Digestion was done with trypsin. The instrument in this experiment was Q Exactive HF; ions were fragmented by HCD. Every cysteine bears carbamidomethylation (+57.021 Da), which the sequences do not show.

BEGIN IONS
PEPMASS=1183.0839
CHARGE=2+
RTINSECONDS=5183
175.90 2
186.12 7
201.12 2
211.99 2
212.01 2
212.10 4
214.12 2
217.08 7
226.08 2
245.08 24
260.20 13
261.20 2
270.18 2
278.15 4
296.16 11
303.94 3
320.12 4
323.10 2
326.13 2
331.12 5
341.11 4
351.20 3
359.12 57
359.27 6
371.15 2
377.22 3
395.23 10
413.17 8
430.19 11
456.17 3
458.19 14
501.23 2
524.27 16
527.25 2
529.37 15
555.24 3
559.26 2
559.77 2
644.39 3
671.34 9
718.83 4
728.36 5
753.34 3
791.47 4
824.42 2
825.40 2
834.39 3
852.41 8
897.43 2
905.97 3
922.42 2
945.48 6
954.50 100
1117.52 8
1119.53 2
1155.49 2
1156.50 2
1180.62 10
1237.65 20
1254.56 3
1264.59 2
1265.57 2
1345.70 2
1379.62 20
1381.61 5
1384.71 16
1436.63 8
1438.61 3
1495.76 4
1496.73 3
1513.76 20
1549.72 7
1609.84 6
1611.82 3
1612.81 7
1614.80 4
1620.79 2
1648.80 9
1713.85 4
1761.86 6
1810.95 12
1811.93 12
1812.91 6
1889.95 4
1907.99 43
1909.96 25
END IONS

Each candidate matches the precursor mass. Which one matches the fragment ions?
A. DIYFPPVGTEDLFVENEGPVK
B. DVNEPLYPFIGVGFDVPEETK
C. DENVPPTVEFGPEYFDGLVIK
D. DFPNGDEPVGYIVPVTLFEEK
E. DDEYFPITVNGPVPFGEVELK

C, which is DENVPPTVEFGPEYFDGLVIK. Matched fragment ions of the b and y series: 1 for A, 6 for B, 21 for C, 0 for D and 1 for E.

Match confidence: 99%
Annotation: y17++ at 954.50, b3+ at 359.12, y17+ at 1907.99, b2+ at 245.08, y11+ at 1237.65, y13+ at 1513.76, internal PPTVE at 524.27, y12+ at 1384.71, y5+ at 529.37, b4+ at 458.19, y2+ at 260.20, y16+ at 1810.95, a4+ at 430.19, internal PPT at 296.16, y10+ at 1180.62, internal VPPT at 395.23, internal PPTVEF at 671.34, b8+ at 852.41, y14+ at 1612.81, internal NV-CO at 186.12, a2+ at 217.08, y3+ at 359.27, y17-H2O++ at 945.48, a3+ at 331.12, b3-H2O+ at 341.11, y15+ at 1713.85, y13-H2O+ at 1495.76, y17-H2O+ at 1889.95, internal PPT-H2O at 278.15, y7+ at 791.47, internal FDG at 320.12, y16++ at 905.97, b7+ at 753.34, y6+ at 644.39, y13-NH3+ at 1496.73, b8-H2O+ at 834.39, b5+ at 555.24, a5+ at 527.25, internal NV at 214.12, b12-H2O+ at 1264.59, internal TV at 201.12, b12-NH3+ at 1265.57, internal GLV at 270.18, a8+ at 824.42